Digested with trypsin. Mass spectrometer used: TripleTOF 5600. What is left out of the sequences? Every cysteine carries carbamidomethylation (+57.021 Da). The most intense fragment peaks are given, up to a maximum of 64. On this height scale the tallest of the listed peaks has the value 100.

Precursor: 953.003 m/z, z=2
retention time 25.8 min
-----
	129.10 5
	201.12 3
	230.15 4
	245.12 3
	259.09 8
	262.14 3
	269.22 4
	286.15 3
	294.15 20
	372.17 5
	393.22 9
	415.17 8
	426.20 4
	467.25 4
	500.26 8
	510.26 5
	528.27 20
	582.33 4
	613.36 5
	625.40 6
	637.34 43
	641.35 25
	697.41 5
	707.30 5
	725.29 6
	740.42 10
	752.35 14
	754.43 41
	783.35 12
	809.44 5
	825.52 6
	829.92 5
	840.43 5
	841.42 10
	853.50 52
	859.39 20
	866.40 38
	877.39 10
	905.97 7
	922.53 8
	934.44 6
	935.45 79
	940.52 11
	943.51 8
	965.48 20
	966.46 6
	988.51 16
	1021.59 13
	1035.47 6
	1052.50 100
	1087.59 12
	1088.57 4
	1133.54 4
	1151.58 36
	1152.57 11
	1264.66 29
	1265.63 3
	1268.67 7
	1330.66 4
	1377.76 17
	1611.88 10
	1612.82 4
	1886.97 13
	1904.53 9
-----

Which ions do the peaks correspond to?
294.15 y2 +M[Oxidation]K
393.22 y3 +V
637.34 y5 +PF
752.35 y6 +D
866.40 y7 +N
965.48 y8 +V
1052.50 y9 +S
1151.58 y10 +V
1264.66 y11 +L
1377.76 y12 +L
286.15 b3 +GVE
415.17 b4 +E
528.27 b5 +I
641.35 b6 +L
754.43 b7 +L
853.50 b8 +V
940.52 b9 +S
1268.67 b12 +VND
1611.88 b15 +PFV
230.15 y2-64
988.51 y9-64
1035.47 y9-17
1087.59 y10-64
510.26 b5-18
922.53 b9-18
1021.59 b10-18
129.10 a2
259.09 EE internal

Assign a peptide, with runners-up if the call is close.
GVEEILLVSVNDPFVM[Oxidation]K
Confidence: 99%

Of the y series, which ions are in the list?
y2, y3, y5, y6, y7, y8, y9, y10, y11 and y12.

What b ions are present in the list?
b3, b4, b5, b6, b7, b8, b9, b12 and b15.

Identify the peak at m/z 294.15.
The ion at m/z 294.15 is y2, corresponding to the last 2 residues (MK), charge 1+.